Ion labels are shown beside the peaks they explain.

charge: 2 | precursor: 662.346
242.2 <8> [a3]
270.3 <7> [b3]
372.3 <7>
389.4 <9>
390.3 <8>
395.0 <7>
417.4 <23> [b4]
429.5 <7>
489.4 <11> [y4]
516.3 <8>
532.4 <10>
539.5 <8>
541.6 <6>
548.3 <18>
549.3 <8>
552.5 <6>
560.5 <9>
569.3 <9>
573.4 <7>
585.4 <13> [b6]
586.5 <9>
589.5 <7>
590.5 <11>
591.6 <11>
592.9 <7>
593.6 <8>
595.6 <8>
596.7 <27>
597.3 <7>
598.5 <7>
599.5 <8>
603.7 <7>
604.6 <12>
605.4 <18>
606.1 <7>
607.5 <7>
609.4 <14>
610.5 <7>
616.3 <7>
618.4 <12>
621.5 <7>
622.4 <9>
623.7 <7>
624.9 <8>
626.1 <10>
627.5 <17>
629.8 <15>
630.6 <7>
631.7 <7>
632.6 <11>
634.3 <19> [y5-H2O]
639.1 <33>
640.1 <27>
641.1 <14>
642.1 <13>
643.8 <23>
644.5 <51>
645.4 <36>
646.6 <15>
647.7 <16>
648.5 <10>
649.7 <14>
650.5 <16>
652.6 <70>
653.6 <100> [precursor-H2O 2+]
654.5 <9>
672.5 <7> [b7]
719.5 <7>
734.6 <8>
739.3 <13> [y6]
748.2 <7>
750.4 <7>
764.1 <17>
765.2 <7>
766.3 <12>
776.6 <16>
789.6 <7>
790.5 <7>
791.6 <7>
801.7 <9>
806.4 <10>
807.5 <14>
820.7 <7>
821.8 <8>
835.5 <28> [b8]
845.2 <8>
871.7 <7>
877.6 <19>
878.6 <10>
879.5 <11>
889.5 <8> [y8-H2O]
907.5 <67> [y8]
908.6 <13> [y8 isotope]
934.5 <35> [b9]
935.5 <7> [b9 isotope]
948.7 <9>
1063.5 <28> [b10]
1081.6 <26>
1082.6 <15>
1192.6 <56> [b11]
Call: VGIFPASYVEEI
Probability correct: 99%
Mods: none
Elemental formula: C63H94N12O19
Calculated mass: 1322.6758 Da
Matched intensity: 30%
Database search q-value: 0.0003
Measured neutral mass: 1322.677 Da

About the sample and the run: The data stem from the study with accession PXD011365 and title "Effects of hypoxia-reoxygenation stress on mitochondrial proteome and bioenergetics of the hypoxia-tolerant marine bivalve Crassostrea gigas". The sample was taken from Magallana gigas. Protein digestion was performed with trypsin. Expect fragment mass errors of up to 0.5 m/z.